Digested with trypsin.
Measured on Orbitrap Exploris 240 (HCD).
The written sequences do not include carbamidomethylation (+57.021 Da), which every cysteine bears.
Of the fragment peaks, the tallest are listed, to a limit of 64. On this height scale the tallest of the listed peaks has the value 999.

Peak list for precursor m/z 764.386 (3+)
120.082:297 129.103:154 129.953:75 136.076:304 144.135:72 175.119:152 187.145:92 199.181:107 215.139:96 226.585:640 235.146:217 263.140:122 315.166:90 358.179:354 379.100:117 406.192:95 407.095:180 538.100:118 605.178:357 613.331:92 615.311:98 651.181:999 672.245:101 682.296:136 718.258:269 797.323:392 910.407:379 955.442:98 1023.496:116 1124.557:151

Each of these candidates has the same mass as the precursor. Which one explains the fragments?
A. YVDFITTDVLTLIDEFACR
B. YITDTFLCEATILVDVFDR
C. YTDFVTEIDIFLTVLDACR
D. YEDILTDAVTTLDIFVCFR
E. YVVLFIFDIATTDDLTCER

Select A (YVDFITTDVLTLIDEFACR). Matched b and y ions by option: 9 for A, 1 for B, 2 for C, 1 for D and 2 for E.

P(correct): 99%
Fragment annotation: 175.119 is y1; 406.192 is y3; 682.296 is y5; 797.323 is y6; 910.407 is y7; 1023.496 is y8; 1124.557 is y9; 263.140 is b2; 955.442 is b8; 235.146 is a2; 120.082 is immonium F; 136.076 is immonium Y